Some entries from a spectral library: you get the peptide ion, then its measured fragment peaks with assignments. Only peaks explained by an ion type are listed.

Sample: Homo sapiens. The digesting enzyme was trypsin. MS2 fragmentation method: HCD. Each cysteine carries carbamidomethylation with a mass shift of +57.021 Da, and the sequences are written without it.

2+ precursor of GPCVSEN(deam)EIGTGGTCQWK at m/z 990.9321
<peaks>
127.088	224 (a2)
129.103	123 (y1-H2O)
130.088	87 (y1-NH3)
133.044	400 (Imm-C(cam))
147.114	128 (y1)
155.082	246 (b2)
258.092	120 (internal PC)
287.119	96 (a3)
315.114	1000 (b3)
333.192	209 (y2)
386.189	279 (a4)
414.184	249 (b4)
621.279	83 (y4)
630.259	76 (b6)
779.357	141 (y6)
836.377	300 (y7)
874.323	83 (b8)
937.420	137 (y8)
976.435	86 (y9-H2O)
994.446	756 (y9)
1107.531	211 (y10)
1108.537	217 (y10+i)
1236.557	111 (y11)
1351.581	113 (y12)
1480.632	90 (y13)
1481.638	118 (y13+i)
1567.673	185 (y14)
1568.683	318 (y14+i)
</peaks>
How sure: 99%